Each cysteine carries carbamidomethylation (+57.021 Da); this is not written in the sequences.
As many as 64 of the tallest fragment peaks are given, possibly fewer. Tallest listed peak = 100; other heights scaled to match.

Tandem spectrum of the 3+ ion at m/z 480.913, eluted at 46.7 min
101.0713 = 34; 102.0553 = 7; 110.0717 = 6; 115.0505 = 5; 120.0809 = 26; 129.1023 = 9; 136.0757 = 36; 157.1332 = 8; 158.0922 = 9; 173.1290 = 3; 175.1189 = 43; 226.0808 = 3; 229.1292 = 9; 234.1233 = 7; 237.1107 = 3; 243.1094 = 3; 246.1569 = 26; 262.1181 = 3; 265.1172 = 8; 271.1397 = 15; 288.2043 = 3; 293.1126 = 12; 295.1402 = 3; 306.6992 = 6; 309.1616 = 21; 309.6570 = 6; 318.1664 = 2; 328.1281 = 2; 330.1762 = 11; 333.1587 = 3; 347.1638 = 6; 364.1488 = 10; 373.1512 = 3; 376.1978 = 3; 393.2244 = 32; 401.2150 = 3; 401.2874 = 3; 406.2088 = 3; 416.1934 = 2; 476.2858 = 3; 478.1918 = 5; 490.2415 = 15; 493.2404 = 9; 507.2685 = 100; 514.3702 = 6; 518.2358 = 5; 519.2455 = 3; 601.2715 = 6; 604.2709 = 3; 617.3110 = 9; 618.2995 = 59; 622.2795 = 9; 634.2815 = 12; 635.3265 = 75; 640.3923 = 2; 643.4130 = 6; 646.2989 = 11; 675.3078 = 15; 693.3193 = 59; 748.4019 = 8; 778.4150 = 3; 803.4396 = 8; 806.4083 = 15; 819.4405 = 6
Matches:
1. SK[+114.0429]YEALQNFAR | 99%
Modifications: a diglycine remnant of ubiquitin on K2
Matched intensity: 79%
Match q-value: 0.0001
Measured neutral mass: 1439.717 Da
Annotated peaks:
ion	m/z
imm(Q)	101.0713
imm(E)	102.0553
imm(F)	120.0809
imm(Y)	136.0757
y_1-NH3	158.0922
y_1	175.1189
y_2-NH3	229.1292
NF-CO internal	234.1233
QN internal	243.1094
y_2	246.1569
NF internal	262.1181
YE-CO internal	265.1172
YE internal	293.1126
y_5-NH3++	309.6570
y_5++	318.1664
b_2	330.1762
b_5++	347.1638
YEA internal	364.1488
y_3-NH3	376.1978
y_3	393.2244
K[+114.0429]Y internal	406.2088
y_4-NH3	490.2415
b_3	493.2404
y_4	507.2685
b_4-H2O	604.2709
y_5-NH3	618.2995
b_4	622.2795
y_5	635.3265
b_5-H2O	675.3078
b_5	693.3193
y_6	748.4019
b_6	806.4083
y_7	819.4405

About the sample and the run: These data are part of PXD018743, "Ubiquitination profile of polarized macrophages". Species sampled: Mus musculus. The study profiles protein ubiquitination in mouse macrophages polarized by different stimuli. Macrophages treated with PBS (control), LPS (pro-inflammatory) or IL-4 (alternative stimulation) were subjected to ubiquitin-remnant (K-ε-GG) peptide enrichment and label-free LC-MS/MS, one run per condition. Urea lysis, DTT reduction, iodoacetamide alkylation, trypsin digestion, C18 desalting, K-ε-GG antibody enrichment (PTMScan); nanoLC on 30 cm C18 column, Q Exactive Plus data-dependent top 10, positive mode. The protease used was trypsin. For these spectra the fragmentation method was HCD.